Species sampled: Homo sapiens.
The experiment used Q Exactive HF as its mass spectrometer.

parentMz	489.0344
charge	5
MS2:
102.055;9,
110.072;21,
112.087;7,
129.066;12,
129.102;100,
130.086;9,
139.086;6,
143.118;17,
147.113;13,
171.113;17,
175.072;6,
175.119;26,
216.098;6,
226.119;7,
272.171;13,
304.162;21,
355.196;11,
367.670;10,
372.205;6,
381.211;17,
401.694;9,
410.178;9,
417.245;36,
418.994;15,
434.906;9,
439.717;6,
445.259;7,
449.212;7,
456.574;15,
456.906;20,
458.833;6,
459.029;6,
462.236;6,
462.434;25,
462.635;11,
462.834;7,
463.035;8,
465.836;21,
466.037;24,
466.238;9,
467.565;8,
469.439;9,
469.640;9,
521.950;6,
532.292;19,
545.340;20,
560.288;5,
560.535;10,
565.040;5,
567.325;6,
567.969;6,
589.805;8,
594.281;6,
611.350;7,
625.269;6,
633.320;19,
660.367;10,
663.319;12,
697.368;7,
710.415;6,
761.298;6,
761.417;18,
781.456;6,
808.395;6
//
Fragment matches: -
Putative peptide: not identified